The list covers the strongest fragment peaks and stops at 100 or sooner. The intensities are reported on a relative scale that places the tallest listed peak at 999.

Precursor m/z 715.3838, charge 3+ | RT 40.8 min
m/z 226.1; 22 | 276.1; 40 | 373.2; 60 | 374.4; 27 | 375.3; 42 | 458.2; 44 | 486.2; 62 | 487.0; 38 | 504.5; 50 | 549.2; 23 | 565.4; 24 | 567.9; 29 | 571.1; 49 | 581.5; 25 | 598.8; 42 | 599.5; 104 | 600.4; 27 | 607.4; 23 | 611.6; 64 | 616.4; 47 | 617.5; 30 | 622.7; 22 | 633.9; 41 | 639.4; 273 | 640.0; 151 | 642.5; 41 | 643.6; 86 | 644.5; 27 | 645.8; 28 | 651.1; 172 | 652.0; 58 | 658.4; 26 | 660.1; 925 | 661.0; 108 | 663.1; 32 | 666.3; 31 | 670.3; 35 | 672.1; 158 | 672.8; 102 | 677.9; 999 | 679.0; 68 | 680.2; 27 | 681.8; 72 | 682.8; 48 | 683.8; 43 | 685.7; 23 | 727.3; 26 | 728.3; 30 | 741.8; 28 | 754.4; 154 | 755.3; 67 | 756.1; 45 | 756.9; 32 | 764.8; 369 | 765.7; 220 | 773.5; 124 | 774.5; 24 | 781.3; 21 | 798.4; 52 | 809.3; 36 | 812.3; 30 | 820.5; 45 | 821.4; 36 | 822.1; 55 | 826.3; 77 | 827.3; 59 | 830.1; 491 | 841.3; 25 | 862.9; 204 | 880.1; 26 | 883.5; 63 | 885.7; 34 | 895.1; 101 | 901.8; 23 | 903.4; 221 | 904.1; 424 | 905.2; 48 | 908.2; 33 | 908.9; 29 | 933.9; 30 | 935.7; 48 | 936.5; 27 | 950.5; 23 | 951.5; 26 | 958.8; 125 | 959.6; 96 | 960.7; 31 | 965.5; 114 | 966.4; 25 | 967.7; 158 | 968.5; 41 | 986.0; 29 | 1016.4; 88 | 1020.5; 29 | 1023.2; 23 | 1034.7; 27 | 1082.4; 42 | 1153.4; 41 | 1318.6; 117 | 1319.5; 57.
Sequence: LPQFLQVPSNHEHIEVTR 99%
Modifications: none; Formula: C96H150N28O28; Theoretical neutral mass: 2143.1174 Da; Matched intensity: 52%; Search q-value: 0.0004; Taxon: Mus musculus; Order not shown by the fragments: P8-S9, I14-E15, T17-R18
Assigned peaks: 276.1 [y2] | 375.3 [y3] | 754.4 [y6] | 883.5 [y7] | 1020.5 [y8] | 567.9 [y9^2] | 1318.6 [y11] | 660.1 [y11^2] | 773.5 [y13^2] | 830.1 [y14^2] | 903.4 [y15^2] | 967.7 [y16^2] | 1016.4 [y17^2] | 677.9 [y17^3] | 727.3 [b6] | 764.8 [b13^2] | 651.1 [y11-H2O^2] | 958.8 [y16-H2O^2] | 639.4 [y16-H2O^3] | 599.5 [b5 or y5-H2O] | 755.3 [y6+i] | 1319.5 [y11+i]

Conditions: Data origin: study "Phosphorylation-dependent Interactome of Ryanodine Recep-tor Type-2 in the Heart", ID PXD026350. The sample was taken from Mus musculus. The sample: material: heart ventricle lysate. Digestion of the proteins employed trypsin. Acquired on LTQ Orbitrap Discovery with CID. Fragment m/z values are accurate only to about 0.5.